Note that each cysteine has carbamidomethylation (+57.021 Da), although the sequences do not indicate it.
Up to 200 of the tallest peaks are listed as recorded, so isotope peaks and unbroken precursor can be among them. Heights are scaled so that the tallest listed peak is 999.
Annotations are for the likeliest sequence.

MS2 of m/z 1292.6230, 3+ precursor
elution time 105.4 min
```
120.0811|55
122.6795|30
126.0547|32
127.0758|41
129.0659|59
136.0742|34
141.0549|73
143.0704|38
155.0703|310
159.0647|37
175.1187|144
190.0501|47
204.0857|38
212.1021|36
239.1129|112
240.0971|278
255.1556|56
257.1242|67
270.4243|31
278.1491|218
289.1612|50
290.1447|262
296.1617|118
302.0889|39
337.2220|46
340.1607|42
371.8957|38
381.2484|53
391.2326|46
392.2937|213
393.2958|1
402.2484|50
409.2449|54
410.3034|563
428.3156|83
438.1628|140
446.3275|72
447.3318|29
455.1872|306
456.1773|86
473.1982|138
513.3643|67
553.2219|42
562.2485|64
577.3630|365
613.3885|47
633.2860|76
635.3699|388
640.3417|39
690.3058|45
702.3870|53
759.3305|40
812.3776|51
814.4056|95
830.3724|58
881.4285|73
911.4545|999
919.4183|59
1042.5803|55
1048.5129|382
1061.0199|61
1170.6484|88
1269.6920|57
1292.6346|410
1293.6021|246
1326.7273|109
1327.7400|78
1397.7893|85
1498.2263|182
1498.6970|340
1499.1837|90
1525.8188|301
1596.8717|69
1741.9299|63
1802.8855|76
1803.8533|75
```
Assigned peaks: {"175.1187": "y1", "290.1447": "y2", "814.4056": "y8", "911.4545": "y9", "1048.5129": "y10", "1802.8855": "y17", "1061.0199": "y20^2+", "1498.2263": "y28^2+", "257.1242": "b2", "473.1982": "b4", "881.4285": "b8", "239.1129": "b2-H2O", "240.0971": "b2-NH3", "340.1607": "b3-H2O", "455.1872": "b4-H2O", "456.1773": "b4-NH3", "553.2219": "b5-NH3", "278.1491": "internal-PPT-H2O", "296.1617": "internal-PPT", "409.2449": "internal-PPTI", "120.0811": "Imm-F"}
Top candidate: QQTDPPTIPVSELFSDGNFPIGQIMDHPPAAGIDDR
Chance of being right: 0.90
Runners-up: none in contention
Mods: none
Molecular formula: C170H259N45O57S
Calculated mass: 3874.8472 Da
Share of listed intensity explained: 40%
Cleavages seen: 10 of 35
Source protein: Methionine aminopeptidase 2 (551771, A0A7M7R9Z3)
Protein positions: 105-140
Order not shown by the fragments: T3-D4, P5-I8, P9-D16, G17-F19, P20-D26, P29-D34

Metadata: Organism: Apis mellifera. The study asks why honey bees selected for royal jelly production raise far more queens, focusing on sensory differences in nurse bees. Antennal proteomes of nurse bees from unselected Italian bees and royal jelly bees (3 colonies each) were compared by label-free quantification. The proteins underwent trypsin digestion. These spectra were measured on Q Exactive.